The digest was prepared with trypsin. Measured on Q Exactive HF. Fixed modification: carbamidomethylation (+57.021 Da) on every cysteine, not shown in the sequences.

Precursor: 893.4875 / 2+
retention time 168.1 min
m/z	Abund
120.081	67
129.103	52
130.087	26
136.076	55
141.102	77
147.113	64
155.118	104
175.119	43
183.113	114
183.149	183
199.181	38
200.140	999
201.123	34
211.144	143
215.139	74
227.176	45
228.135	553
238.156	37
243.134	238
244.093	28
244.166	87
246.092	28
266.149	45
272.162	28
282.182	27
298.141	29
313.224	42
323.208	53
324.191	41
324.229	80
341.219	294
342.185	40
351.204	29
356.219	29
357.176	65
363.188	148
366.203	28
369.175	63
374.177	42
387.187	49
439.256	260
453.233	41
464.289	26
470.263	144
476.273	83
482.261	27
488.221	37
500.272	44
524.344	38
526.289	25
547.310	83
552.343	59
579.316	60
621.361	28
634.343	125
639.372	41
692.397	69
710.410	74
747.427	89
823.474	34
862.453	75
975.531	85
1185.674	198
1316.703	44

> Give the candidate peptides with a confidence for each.
NILEMPIIDLSAISEK
Est. probability: 99%
Could also be: none close

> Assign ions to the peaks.
129.10 → y1-H2O
130.09 → y1-NH3
147.11 → y1
183.11 → int(LS-H2O)
183.15 → int(PI-CO)
199.18 → int(IL-CO)
200.14 → a2
201.12 → int(LS)
211.14 → int(PI)
215.14 → int(LE-CO)
227.18 → int(IL)
228.14 → b2
243.13 → int(LE)
272.16 → int(LSA)
313.22 → a3
323.21 → b3-H2O
324.19 → b3-NH3
324.23 → int(PII)
341.22 → b3
342.19 → int(MPI)
356.22 → int(ILE)
363.19 → y3
374.18 → int(LEM)
387.19 → int(DLSA)
439.26 → int(PIID)
453.23 → b4-NH3
470.26 → b4
476.27 → y4
547.31 → y5
552.34 → int(PIIDL)
634.34 → y6
639.37 → int(PIIDLS)
747.43 → y7
862.45 → y8
975.53 → y9
1185.67 → y11

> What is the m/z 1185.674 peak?
m/z 1185.674 represents y11, namely the last 11 residues (PIIDLSAISEK), charge 1+.